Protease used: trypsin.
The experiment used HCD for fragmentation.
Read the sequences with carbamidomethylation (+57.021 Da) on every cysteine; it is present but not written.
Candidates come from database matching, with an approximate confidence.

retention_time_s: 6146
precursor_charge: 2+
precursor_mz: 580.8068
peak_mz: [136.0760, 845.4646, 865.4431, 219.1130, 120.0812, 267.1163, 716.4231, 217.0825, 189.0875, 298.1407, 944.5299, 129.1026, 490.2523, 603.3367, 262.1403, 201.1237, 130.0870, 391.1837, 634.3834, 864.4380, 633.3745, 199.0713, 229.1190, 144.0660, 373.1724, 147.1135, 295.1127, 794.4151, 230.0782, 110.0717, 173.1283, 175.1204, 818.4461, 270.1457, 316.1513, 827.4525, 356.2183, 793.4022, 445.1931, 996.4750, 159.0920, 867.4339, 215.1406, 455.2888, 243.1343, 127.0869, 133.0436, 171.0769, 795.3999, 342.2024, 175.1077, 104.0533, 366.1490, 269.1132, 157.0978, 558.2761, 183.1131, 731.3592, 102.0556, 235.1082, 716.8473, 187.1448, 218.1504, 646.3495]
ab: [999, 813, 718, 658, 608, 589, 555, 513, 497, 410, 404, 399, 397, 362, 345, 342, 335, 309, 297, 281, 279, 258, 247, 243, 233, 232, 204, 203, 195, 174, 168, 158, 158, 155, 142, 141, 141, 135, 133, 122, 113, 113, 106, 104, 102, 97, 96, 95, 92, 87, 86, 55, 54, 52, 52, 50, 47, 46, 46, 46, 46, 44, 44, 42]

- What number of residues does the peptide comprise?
  Residues: 10.

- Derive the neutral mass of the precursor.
  1159.599 Da, i.e. (m/z − 1.00728) × 2.

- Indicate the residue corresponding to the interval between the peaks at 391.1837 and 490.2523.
  Taking the difference yields 99.0686, in agreement with valine (V), residue mass 99.0684.

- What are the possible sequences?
  N(deam)TVELLVEDK (0.99)

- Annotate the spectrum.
  102.0556,immonium E
129.1026,y1-H2O
130.0870,y1-NH3
147.1135,y1
173.1283,internal TV-CO
183.1131,internal TV-H2O
189.0875,a2
199.0713,b2-H2O
201.1237,internal TV
215.1406,internal EL-CO
217.0825,b2
229.1190,internal VE
243.1343,internal EL
262.1403,y2
298.1407,b3-H2O
316.1513,b3
342.2024,internal VEL
356.2183,internal ELL
373.1724,y3-H2O
391.1837,y3
445.1931,b4
455.2888,internal VELL
490.2523,y4
558.2761,b5
603.3367,y5
716.4231,y6
827.4525,y7-H2O
845.4646,y7
944.5299,y8